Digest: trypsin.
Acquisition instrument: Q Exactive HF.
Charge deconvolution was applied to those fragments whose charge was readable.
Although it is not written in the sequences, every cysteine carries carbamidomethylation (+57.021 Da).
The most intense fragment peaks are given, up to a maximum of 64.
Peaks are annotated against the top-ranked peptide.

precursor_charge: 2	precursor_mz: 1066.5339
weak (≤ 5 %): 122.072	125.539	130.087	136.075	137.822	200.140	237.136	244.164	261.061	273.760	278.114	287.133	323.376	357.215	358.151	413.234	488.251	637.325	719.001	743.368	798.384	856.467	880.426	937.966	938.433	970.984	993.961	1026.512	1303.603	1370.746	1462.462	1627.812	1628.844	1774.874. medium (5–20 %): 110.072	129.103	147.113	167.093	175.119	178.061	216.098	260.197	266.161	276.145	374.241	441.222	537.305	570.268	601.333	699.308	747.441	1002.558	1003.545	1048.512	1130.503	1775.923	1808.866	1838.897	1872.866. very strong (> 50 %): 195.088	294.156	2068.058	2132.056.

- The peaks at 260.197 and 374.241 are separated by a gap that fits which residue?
  A gap of 114.044 fits asparagine (N), residue mass 114.043.

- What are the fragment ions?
  110.07 = immonium H; 129.10 = y1-18; 130.09 = y1-17; 136.08 = immonium Y; 147.11 = y1; 167.09 = a2; 195.09 = b2; 237.14 = internal-HV; 260.20 = y2; 266.16 = a3; 276.15 = b3-18; 278.11 = internal-YN; 294.16 = b3; 357.22 = y3-17; 374.24 = y3; 441.22 = b4; 488.25 = internal-PLYN; 537.31 = y4; 570.27 = b5; 601.33 = internal-PLYNI; 699.31 = b6; 747.44 = y6; 798.38 = b14^2; 1002.56 = y9; 1130.50 = b9; 1808.87 = b16-64; 1838.90 = y15; 1872.87 = b16; 2132.06 = parent

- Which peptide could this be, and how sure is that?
  #1 GHVFEEM(+15.99)QRPGTPLYNIK (prob. 99%)

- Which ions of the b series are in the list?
  b2, b3, b4, b5, b6, b9, b14 and b16.

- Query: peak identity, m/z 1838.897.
  At m/z 1838.897: y15, corresponding to the last 15 residues (FEEMQRPGTPLYNIK), charge 1+.